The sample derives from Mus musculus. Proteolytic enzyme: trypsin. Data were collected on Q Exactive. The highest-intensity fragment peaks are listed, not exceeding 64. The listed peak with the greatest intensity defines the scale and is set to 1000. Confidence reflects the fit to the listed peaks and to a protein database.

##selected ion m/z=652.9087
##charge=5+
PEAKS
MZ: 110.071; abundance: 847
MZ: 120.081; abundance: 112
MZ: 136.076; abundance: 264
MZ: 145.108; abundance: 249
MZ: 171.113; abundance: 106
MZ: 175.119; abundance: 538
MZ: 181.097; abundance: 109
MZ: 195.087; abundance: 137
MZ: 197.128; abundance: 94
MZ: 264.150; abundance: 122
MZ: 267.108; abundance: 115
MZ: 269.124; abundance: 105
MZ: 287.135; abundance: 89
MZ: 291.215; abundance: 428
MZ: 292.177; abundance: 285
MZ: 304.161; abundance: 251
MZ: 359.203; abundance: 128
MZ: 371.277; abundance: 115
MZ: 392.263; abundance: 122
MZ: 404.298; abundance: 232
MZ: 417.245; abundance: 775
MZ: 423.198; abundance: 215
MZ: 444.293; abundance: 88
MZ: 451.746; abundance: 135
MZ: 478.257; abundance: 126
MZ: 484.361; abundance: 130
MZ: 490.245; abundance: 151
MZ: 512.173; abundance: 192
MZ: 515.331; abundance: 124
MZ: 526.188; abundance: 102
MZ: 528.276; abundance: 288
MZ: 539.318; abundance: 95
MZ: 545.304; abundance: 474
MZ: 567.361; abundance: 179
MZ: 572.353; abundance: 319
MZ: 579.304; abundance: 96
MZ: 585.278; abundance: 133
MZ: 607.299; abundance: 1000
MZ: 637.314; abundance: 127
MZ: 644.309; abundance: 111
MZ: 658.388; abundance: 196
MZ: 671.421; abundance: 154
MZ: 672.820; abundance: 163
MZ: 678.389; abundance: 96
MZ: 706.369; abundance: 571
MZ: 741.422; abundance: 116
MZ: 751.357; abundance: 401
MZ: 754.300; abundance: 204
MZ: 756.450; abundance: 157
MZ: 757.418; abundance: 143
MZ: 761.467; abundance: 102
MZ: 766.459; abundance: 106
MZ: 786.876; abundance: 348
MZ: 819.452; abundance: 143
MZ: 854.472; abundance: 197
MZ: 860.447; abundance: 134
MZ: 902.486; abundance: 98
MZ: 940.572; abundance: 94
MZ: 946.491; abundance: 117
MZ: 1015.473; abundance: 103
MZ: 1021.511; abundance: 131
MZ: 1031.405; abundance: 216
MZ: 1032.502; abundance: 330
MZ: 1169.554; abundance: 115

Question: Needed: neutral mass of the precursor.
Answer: Neutral mass: 3259.507 Da; formula: (m/z − 1.00728) × 5.

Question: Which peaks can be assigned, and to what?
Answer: 110.071 is imm H | 120.081 is imm F | 136.076 is imm Y | 145.108 is whole tag | 171.113 is internal-GI | 175.119 is y(1) | 195.087 is internal-HG | 264.150 is y(4)-18^2+ | 267.108 is internal-EH | 287.135 is y(2)-17 | 292.177 is b(1) | 304.161 is y(2) | 417.245 is y(3) | 423.198 is internal-HGID | 478.257 is b(2) | 528.276 is y(4)-17 | 545.304 is y(4) | 579.304 is a(3) | 585.278 is y(10)^2+ | 607.299 is b(3) | 644.309 is b(9)^2+ | 658.388 is y(5) | 672.820 is b(10)^2+ | 706.369 is b(4) | 786.876 is b(12)^2+ | 819.452 is b(5) | 860.447 is y(7) | 1015.473 is y(9)-17 | 1021.511 is b(7) | 1032.502 is y(9) | 1169.554 is y(10)

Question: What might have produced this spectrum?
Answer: (itraq4)-FWEVISDEHGIDPTGTYHGDSDLQLER
Match probability: 0.99

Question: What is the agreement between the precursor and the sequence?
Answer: The m/z should be 652.9109 in theory, so the error is -3.3 ppm.